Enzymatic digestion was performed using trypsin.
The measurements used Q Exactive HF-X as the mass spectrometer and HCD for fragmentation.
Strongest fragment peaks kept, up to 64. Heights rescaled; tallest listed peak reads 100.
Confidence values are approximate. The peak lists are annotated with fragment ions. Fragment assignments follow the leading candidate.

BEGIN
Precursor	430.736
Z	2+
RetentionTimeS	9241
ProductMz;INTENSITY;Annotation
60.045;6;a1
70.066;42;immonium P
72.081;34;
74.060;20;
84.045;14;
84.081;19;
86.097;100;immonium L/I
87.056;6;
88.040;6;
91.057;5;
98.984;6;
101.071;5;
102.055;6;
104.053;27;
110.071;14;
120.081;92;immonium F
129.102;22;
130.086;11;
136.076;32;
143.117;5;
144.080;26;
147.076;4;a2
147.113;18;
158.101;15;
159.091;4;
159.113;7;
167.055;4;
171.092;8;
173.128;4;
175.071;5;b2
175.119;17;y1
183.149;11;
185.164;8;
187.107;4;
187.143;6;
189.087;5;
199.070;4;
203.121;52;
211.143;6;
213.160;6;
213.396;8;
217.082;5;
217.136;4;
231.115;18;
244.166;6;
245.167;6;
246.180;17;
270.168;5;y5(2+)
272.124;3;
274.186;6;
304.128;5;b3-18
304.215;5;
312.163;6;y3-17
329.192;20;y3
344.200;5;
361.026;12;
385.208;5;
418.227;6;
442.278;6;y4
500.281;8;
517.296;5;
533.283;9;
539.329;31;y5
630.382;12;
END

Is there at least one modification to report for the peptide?
None to report.

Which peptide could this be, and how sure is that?
SSFPLPGR (high, 99%)

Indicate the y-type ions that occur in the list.
y1, y3, y4 and y5.

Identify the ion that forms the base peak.
Ion: immonium L/I. m/z: 86.097. Corresponds to the immonium ion of leucine or isoleucine.